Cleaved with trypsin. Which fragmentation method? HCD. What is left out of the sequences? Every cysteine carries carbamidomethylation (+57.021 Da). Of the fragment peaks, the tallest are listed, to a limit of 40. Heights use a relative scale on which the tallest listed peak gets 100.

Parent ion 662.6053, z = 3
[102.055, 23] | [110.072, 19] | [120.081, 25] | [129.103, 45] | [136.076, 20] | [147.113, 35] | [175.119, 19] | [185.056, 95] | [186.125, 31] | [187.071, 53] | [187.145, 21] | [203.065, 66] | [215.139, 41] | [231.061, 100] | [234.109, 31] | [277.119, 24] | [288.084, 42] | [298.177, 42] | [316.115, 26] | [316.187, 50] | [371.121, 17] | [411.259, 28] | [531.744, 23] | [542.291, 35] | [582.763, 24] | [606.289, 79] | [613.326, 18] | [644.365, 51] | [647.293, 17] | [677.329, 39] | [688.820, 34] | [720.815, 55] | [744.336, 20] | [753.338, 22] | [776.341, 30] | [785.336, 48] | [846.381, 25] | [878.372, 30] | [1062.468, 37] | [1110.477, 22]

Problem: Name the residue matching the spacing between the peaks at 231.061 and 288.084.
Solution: The spacing of 57.023 matches glycine (G), whose residue mass is 57.021.

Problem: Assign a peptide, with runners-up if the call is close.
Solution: DDGEEFEEDDKAPSM[Oxidation]GAK [firm]

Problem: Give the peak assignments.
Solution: E immonium at 102.055, F immonium at 120.081, y1-H2O at 129.103, y1 at 147.113, GE internal at 187.071, a2 at 203.065, b2 at 231.061, EF internal at 277.119, b3 at 288.084, GEE internal at 316.115, y6-CH4SO at 542.291, y11^2 at 582.763, y6 at 606.289, y7-CH4SO at 613.326, y12^2 at 647.293, y7 at 677.329, y13-CH4SO^2 at 688.820, y13^2 at 720.815, y14-CH4SO^2 at 753.338, y14-H2O^2 at 776.341, y14^2 at 785.336, y16^2 at 878.372

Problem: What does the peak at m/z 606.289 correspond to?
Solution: The identity of the m/z 606.289 peak is y6: the last 6 residues (PSMGAK), charge 1+.

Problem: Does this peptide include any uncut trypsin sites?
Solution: 1 (after K11).

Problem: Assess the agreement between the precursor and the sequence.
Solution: Taking 662.6021 as the calculated m/z, the error equals +4.9 ppm.